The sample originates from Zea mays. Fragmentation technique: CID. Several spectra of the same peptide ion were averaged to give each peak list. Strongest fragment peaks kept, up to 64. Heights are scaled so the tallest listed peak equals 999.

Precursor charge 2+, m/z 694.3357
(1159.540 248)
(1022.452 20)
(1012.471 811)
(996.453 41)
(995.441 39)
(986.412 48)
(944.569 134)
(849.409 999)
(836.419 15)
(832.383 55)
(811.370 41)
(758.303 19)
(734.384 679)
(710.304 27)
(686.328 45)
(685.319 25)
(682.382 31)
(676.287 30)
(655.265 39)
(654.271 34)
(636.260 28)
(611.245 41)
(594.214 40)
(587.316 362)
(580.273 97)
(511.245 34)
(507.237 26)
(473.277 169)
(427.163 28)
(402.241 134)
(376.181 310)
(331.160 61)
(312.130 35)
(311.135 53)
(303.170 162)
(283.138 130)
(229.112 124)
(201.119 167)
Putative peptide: DLFYDFNAVGAR (prob. 99%)
PTMs: none
Formula: C64H90N16O19
Bond coverage: 8 of 11
Order taken from the database: D1-L2, G10-R12
Ions assigned:
y3: 303.170
y4: 402.241
y5: 473.277
y6: 587.316
y7: 734.384
y8: 849.409
y9: 1012.471
y10: 1159.540
y10^2: 580.273
b2: 229.112
b3: 376.181
b5: 654.271
b8: 986.412
y8-NH3: 832.383
y9-NH3: 995.441
b5-H2O: 636.260
a2: 201.119
precursor-H2O^2: 685.319
internal-FY-CO: 283.138
internal-FY: 311.135
y9-NH3 isotope: 996.453